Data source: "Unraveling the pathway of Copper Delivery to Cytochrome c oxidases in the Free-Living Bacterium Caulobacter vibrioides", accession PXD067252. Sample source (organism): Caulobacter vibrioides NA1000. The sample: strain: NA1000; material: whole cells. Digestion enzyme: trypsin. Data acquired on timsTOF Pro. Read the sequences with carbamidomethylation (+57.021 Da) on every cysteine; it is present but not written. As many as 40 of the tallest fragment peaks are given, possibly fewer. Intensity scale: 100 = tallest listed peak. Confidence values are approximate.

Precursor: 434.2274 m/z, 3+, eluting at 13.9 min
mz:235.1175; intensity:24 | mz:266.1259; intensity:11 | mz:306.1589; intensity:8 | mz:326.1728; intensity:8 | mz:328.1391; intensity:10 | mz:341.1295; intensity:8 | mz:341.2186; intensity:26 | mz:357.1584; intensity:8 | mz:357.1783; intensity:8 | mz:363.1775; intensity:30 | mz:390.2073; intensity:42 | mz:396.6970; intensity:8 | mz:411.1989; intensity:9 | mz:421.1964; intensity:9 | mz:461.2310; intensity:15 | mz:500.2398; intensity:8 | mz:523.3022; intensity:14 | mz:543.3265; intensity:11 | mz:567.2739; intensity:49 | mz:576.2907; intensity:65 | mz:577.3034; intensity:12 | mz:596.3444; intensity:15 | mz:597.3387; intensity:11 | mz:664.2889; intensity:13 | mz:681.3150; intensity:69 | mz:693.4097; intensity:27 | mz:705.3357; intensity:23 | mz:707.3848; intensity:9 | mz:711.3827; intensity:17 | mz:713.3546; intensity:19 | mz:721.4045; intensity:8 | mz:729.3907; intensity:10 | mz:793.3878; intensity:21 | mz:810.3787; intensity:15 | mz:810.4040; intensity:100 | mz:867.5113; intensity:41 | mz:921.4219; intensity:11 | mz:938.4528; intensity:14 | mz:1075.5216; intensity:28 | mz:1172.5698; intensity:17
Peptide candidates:
  KPHQPHWQSR, probability 0.99
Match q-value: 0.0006
Protein: Biofilm formation and stress response factor BsmA (CCNA_03153, A0A0H3CAW2)
Species: Caulobacter vibrioides
Identified fragments: 235.1175 -> int PH, 266.1259 -> int HQ, 357.1783 -> y5^2, 363.1775 -> int PHQ, 390.2073 -> y3, 396.6970 -> y6-H2O^2, 421.1964 -> int PHW, 500.2398 -> int HQPH, 576.2907 -> y4, 707.3848 -> b6-H2O, 713.3546 -> y5, 793.3878 -> y6-NH3, 810.4040 -> y6, 921.4219 -> y7-NH3, 938.4528 -> y7, 1075.5216 -> y8, 1172.5698 -> y9